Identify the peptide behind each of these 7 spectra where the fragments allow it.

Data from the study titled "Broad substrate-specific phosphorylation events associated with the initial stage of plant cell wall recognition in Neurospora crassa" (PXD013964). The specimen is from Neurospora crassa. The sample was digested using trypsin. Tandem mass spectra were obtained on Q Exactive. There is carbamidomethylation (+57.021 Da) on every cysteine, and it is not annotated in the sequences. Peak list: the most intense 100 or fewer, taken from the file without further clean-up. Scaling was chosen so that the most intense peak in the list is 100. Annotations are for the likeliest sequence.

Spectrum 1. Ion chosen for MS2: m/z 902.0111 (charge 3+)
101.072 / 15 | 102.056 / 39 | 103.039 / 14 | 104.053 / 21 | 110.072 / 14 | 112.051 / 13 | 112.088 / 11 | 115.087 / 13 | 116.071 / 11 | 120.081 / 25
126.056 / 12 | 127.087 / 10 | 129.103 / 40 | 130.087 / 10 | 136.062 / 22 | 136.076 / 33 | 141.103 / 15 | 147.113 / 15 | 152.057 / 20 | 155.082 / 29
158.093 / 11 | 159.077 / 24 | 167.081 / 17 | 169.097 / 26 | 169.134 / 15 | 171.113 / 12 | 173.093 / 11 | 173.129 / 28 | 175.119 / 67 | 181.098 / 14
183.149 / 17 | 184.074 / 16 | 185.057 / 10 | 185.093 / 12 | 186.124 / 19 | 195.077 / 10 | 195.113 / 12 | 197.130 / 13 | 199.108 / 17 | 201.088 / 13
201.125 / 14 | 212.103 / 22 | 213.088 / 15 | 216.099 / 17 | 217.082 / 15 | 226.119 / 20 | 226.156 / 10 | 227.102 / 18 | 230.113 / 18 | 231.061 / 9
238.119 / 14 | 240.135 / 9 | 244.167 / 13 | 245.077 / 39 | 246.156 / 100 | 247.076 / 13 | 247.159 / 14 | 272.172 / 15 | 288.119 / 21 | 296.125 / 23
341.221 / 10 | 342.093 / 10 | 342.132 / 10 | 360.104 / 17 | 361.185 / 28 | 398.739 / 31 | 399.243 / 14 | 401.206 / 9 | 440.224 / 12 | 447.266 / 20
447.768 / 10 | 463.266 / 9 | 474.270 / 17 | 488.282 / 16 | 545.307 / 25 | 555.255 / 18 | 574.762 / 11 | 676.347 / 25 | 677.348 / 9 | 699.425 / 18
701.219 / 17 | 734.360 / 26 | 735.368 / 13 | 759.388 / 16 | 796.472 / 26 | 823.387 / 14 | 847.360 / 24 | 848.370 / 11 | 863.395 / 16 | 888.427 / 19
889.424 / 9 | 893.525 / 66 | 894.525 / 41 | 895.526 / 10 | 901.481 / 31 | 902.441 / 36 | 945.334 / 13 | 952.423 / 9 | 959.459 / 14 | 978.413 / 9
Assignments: none made
Rank 1: not identified

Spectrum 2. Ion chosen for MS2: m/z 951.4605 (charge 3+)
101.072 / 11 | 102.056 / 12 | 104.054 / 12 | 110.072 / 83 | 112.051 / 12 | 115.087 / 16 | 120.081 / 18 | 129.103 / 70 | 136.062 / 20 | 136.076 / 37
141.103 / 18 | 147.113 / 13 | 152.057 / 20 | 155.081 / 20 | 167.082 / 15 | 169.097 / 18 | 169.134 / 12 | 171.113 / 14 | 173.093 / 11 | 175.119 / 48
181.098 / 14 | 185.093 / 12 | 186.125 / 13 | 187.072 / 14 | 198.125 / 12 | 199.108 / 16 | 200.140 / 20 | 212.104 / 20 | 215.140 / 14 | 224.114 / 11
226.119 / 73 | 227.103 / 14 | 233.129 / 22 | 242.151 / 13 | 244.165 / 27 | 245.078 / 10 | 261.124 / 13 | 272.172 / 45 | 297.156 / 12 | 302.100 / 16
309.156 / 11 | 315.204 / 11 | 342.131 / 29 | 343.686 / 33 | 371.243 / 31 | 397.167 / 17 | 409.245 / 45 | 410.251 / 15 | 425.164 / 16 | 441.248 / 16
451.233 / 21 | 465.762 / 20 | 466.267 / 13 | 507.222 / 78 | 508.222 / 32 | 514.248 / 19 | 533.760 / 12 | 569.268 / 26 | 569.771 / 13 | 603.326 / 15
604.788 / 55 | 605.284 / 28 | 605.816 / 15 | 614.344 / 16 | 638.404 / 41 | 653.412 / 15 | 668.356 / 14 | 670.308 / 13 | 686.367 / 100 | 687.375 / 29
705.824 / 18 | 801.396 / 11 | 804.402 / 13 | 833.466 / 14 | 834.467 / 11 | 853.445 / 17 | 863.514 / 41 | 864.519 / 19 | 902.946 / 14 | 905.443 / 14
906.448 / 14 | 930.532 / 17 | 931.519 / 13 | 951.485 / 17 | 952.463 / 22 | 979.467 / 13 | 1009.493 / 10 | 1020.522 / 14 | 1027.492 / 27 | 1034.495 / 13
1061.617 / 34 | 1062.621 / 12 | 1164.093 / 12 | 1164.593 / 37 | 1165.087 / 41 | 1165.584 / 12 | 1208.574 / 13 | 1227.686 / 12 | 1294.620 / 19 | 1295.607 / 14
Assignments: 175.119 y1 +R; 371.243 y3 +PV; 186.125 y3++; 638.404 y6 +PGL; 863.514 y8 +PQ; 1061.617 y10 +PT; 169.097 b2 +PA; 226.119 b3 +G; 979.467 b9; 533.760 b10++ +S; 569.268 b11++ +A; 1208.574 b12 +A; 604.788 b12++; 670.308 b13++ +M; 705.824 b14++ +A; 141.103 a2; 198.125 a3; 342.131 PED internal; 101.072 imm(Q); 102.056 imm(E); 104.054 imm(M); 569.771 b11++ isotope; 605.284 b12++ isotope; 864.519 y8 isotope; 1062.621 y10 isotope
Rank 1: PAGQQRPEDSAAMAVTT[Phospho]PTPQPGLPVR
Confidence: leaning
Close rivals: PAGQQRPEDSAAMAVT[Phospho]TPTPQPGLPVR (doubtful)
Protein match: Paired amphipathic helix protein Sin3a (NCU02578, V5IRH1)

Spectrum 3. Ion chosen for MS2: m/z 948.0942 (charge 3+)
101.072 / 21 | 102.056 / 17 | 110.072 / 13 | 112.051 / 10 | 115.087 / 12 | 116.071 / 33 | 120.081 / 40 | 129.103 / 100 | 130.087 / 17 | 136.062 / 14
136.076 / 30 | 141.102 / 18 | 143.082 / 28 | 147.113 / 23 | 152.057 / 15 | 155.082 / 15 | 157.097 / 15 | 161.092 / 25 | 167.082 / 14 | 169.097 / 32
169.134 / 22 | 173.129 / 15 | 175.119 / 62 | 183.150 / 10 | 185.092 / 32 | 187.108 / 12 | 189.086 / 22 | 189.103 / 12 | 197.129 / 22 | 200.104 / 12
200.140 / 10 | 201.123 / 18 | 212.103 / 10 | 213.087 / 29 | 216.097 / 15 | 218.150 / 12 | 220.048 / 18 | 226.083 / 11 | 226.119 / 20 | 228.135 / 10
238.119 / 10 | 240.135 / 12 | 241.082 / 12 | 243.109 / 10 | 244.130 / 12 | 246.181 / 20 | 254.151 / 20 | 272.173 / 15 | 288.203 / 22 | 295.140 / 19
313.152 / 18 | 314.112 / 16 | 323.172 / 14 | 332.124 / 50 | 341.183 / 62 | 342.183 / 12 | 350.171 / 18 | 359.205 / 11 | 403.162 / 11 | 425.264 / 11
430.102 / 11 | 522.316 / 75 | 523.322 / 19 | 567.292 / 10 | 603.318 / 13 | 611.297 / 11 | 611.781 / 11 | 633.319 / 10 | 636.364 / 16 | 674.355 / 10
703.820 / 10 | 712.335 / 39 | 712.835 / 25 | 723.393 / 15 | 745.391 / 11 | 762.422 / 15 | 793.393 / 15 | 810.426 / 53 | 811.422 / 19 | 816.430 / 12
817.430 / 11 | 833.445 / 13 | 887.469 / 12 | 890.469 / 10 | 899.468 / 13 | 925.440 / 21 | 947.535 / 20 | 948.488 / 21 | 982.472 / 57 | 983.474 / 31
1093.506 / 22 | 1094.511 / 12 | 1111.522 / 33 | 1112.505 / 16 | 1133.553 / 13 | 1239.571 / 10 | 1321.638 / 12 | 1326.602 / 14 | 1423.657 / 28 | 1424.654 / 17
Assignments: 175.119 y1 +R; 288.203 y2 +I; 425.264 y3 +H; 522.316 y4 +P; 636.364 y5 +N; 723.393 y6 +S; 810.426 y7 +S; 925.440 y8 +D; 982.472 y9 +G; 1111.522 y10 +E; 1239.571 y11 +Q; 1326.602 y12 +S; 1423.657 y13 +P; 712.335 y13++; 189.086 b2 +ST; 793.393 y7-NH3; 1093.506 y10-H2O; 611.781 y11-NH3++; 703.820 y13-NH3++; 1321.638 b14-H3PO4; 161.092 a2; 200.104 AAG internal; 243.109 AGN internal; 295.140 PSQ-H2O internal; 313.152 PSQ internal; 341.183 PDK internal; 101.072 imm(Q); 102.056 imm(E); 110.072 imm(H); 342.183 PDK internal isotope; 523.322 y4 isotope; 712.835 y13++ isotope; 811.422 y7 isotope; 983.474 y9 isotope; 1094.511 y10-H2O isotope; 1424.654 y13 isotope
Rank 1: STPDKPAS[Phospho]LAAGNEPSQEGDSSNPHIR
Confidence: leaning
Close rivals: ST[Phospho]PDKPASLAAGNEPSQEGDSSNPHIR (doubtful); S[Phospho]TPDKPASLAAGNEPSQEGDSSNPHIR (doubtful)
Protein match: YAG7-like dimerisation domain-containing protein (NCU03399, Q7RY12)

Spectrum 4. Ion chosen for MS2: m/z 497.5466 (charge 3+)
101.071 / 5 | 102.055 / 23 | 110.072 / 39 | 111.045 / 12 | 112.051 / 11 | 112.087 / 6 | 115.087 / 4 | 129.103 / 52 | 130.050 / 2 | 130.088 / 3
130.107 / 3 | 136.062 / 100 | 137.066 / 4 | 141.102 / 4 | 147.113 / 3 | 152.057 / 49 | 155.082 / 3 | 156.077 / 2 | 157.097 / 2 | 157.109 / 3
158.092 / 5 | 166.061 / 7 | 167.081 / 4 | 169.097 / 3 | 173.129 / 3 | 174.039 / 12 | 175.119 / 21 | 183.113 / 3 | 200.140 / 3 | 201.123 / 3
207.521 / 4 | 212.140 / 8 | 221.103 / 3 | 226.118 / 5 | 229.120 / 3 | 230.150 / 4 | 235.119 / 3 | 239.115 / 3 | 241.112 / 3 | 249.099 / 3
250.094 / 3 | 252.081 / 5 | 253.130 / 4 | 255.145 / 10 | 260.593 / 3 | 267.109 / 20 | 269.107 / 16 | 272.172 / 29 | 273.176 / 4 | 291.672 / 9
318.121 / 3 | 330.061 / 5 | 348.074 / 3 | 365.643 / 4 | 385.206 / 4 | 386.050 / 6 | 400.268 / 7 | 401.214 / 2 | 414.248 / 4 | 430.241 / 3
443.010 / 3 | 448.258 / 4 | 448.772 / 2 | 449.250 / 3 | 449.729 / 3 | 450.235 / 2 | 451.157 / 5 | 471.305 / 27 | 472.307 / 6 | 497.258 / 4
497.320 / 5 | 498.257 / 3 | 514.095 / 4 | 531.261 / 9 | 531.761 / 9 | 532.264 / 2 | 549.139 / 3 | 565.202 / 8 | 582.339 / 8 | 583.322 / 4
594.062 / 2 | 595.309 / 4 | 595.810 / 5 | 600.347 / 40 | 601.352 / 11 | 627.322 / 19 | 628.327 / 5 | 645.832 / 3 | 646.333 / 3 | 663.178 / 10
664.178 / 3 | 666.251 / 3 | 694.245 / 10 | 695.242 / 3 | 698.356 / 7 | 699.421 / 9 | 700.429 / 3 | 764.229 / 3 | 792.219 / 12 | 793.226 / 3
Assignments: 175.119 y1 +R; 272.172 y2 +P; 400.268 y3 +K; 471.305 y4 +A; 600.347 y5 +E; 699.421 y6 +V; 267.109 b2 +HE; 549.139 b4 +S[Phospho]D; 663.178 b5 +N; 792.219 b6 +E; 157.109 y1-H2O; 158.092 y1-NH3; 255.145 y2-NH3; 582.339 y5-H2O; 583.322 y5-NH3; 291.672 y5-H2O++; 249.099 b2-H2O; 451.157 b4-H3PO4; 565.202 b5-H3PO4; 694.245 b6-H3PO4; 239.115 a2; 764.229 a6; 102.055 imm(E); 110.072 imm(H); 112.087 imm(R-NH3); 273.176 y2 isotope; 472.307 y4 isotope; 601.352 y5 isotope; 664.178 b5 isotope; 695.242 b6-H3PO4 isotope; 700.429 y6 isotope; 793.226 b6 isotope
Rank 1: HES[Phospho]DNEVEAKPR
Confidence: confident
Protein match: Eukaryotic translation initiation factor 2 subunit gamma (NCU02810, Q7SEK4)

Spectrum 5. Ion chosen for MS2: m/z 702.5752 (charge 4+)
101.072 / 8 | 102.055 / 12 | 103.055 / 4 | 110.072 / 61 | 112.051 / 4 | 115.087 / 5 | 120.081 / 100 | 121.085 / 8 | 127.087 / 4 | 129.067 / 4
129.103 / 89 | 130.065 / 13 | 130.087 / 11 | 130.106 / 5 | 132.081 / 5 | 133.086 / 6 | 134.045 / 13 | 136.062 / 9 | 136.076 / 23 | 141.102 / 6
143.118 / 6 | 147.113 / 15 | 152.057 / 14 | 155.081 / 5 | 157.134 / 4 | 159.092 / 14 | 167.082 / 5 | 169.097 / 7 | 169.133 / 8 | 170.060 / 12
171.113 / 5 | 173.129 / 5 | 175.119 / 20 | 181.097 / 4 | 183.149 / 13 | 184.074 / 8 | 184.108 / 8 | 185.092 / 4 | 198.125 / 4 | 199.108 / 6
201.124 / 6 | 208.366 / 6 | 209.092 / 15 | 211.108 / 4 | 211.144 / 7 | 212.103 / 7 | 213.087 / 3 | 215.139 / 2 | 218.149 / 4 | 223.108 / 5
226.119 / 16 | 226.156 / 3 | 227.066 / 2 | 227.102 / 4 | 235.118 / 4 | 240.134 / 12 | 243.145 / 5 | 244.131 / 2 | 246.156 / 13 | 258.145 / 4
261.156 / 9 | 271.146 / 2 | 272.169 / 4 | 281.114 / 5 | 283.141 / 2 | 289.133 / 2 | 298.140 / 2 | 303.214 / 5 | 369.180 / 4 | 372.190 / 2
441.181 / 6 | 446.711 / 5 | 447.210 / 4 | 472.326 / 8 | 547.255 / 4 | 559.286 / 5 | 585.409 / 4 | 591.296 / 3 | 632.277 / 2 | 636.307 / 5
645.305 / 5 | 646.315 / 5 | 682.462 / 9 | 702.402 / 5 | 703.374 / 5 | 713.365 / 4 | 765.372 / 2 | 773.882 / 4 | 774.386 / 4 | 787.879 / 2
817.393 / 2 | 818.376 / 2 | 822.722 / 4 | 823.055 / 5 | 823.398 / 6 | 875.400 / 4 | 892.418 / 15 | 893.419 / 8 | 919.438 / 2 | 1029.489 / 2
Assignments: 147.113 y1 +K; 261.156 y2 +N; 892.418 y7; 446.711 y7++; 243.145 b2 +NK; 129.103 y1-H2O; 130.087 y1-NH3; 244.131 y2-NH3; 372.190 y3-H2O; 226.119 b2-NH3; 283.141 b3-NH3; 272.169 a3; 101.072 imm(Q); 102.055 imm(E); 110.072 imm(H); 136.076 imm(Y); 130.106 y1-H2O isotope; 447.210 y7++ isotope; 893.419 y7 isotope
Rank 1: NKGS[Phospho]TESLRPKDEPSAHPNYQENK at M+1
Confidence: doubtful
Close rivals: NKGSTES[Phospho]LRPKDEPSAHPNYQENK at M+1 (doubtful); NKGST[Phospho]ESLRPKDEPSAHPNYQENK at M+1 (doubtful); NKGSTESLRPKDEPS[Phospho]AHPNYQENK at M+1 (doubtful)
Protein match: Uncharacterized protein (NCU07003, Q7SAE8)

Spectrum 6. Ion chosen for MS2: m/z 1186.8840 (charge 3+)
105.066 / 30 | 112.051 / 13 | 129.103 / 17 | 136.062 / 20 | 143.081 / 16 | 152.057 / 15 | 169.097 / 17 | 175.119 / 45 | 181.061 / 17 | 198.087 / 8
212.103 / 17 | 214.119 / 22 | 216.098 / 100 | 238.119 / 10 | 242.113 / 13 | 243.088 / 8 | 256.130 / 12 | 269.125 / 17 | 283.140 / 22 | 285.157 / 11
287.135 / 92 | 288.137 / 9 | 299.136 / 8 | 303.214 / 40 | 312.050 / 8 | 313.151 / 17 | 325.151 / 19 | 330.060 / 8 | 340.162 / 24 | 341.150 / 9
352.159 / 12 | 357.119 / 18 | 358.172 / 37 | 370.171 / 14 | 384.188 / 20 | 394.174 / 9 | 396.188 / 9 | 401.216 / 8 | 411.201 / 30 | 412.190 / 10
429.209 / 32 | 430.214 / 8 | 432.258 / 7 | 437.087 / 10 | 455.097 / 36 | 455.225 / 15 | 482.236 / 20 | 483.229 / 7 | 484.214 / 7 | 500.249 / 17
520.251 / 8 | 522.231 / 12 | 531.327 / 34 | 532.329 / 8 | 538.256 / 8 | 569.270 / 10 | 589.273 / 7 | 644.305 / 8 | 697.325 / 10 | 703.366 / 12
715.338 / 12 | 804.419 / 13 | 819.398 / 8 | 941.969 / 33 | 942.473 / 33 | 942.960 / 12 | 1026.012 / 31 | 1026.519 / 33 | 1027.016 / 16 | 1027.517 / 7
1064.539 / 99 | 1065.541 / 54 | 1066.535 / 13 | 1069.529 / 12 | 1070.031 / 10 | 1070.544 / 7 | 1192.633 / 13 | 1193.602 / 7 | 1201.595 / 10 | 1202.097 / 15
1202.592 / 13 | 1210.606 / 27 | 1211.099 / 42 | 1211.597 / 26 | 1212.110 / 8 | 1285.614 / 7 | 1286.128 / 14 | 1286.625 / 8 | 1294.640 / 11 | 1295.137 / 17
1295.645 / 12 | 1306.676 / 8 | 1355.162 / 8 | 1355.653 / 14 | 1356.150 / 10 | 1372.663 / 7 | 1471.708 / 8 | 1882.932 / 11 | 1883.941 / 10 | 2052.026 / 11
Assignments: 175.119 y1 +R; 303.214 y2 +K; 432.258 y3 +E; 531.327 y4 +V; 804.419 y7 +TGD; 1064.539 y9 +PY; 1192.633 y10 +K; 1306.676 y11 +N; 1882.932 y17; 941.969 y17++; 1026.012 y19++ +PA; 1069.529 y20++ +S; 1210.606 y23++ +PNA; 1294.640 y25++ +PA; 216.098 b2 +SQ; 287.135 b3 +A; 358.172 b4 +A; 429.209 b5 +A; 500.249 b6 +A; 644.305 b8 +SG; 715.338 b9 +A; 1201.595 y23-H2O++; 1286.128 y25-NH3++; 1372.663 y27-H3PO4++; 198.087 b2-H2O; 269.125 b3-H2O; 340.162 b4-H2O; 341.150 b4-NH3; 411.201 b5-H2O; 482.236 b6-H2O; 569.270 b7-H2O; 697.325 b9-H2O; 401.216 a5; 143.081 AA internal; 169.097 PA internal; 212.103 PN internal; 214.119 AAA internal; 238.119 ASP-H2O internal; 256.130 ASP internal; 283.140 APN internal; 285.157 AAAA internal; 370.171 PNAS internal; 288.137 b3 isotope; 430.214 b5 isotope; 532.329 y4 isotope; 942.473 y17++ isotope; 1026.519 y19++ isotope; 1027.016 y19++ 2nd isotope; 1027.517 y19++ 3rd isotope; 1065.541 y9 isotope; 1066.535 y9 2nd isotope; 1070.031 y20++ isotope; 1202.097 y23-H2O++ isotope; 1202.592 y23-H2O++ 2nd isotope; 1211.099 y23++ isotope; 1211.597 y23++ 2nd isotope; 1286.625 y25-NH3++ isotope; 1295.137 y25++ isotope; 1295.645 y25++ 2nd isotope; 1883.941 y17 isotope
Rank 1: SQAAAASGASS[Phospho]PAPNASPAPASSAYNKPYTGDVEKR at M+2
Confidence: fairly confident
Close rivals: SQAAAASGAS[Phospho]SPAPNASPAPASSAYNKPYTGDVEKR at M+2 (doubtful)
Protein match: Transcription elongation factor (NCU02563, Q7SHQ2)

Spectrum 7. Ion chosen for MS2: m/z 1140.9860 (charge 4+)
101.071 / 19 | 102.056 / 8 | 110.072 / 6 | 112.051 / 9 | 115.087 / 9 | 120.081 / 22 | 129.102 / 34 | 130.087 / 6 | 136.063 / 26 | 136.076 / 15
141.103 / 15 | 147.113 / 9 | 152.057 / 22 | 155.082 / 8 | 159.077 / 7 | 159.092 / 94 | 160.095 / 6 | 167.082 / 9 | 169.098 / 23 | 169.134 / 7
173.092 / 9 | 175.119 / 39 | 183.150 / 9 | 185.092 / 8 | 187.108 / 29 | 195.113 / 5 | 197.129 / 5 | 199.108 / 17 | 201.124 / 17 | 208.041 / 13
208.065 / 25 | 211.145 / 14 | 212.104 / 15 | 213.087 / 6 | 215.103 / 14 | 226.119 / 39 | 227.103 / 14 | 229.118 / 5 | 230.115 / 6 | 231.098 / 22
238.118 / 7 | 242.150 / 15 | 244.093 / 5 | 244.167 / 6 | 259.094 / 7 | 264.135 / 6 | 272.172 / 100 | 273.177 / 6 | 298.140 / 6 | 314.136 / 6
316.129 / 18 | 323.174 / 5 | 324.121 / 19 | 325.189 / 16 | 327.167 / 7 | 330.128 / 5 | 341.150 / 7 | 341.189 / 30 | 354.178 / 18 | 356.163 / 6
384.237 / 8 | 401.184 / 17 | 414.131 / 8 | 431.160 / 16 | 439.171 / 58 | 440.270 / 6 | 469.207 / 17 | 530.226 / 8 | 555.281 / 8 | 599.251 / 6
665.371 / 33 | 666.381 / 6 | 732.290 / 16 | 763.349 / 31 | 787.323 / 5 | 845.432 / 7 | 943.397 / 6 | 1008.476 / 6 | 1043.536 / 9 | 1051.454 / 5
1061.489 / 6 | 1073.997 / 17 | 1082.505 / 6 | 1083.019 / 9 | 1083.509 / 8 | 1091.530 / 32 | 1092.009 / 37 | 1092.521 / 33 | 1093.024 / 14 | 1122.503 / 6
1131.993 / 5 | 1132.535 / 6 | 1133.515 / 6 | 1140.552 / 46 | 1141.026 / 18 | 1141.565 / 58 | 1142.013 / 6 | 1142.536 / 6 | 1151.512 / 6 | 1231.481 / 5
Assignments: 175.119 y1 +R; 272.172 y2 +P; 439.171 y3 +S[Phospho]; 763.349 y6 +PQV; 1231.481 y10; 215.103 b2 +DV; 401.184 b3 +W; 530.226 b4 +E; 732.290 b6 +DS; 341.189 y3-H3PO4; 665.371 y6-H3PO4; 1133.515 y10-H3PO4; 187.108 a2; 314.136 SPE internal; 325.189 PQV internal; 327.167 TPQ internal; 330.128 EEA internal; 354.178 PQQ internal; 431.160 WED internal; 469.207 PQQD internal; 555.281 PESLQ internal; 101.071 imm(Q); 102.056 imm(E); 159.092 imm(W); 160.095 imm(W) isotope; 273.177 y2 isotope
Rank 1: DVWEDSPESLQLQTEVSTPQQDEEQTEEATAES[Phospho]PQVS[Phospho]PR at M+1
Confidence: leaning